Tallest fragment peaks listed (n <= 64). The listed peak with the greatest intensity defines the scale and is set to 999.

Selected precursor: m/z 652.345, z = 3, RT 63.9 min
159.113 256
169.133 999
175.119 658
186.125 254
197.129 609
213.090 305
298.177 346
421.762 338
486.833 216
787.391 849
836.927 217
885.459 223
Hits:
- GKPVTVDADDDIRVALDR: 0.90
Share of listed intensity explained: 85%
Bond coverage: 5 of 17
Stretches of unproven order: G1-K2, T5-D11, I12-D17
Ion assignments:
159.113 256 none
169.133 999 internal-PV-CO
175.119 658 y1
186.125 254 b2
197.129 609 internal-PV
213.090 305 none
298.177 346 internal-PVT
421.762 338 y7++
486.833 216 none
787.391 849 y14++
836.927 217 y15++
885.459 223 y16++

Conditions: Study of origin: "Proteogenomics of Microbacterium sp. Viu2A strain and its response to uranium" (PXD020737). Species of origin: Microbacterium sp. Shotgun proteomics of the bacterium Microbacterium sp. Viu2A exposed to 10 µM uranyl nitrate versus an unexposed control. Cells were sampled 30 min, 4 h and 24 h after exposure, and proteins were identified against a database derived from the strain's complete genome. Sample details: strain: Viu2A. Enzyme: trypsin. Data were collected on Q Exactive HF.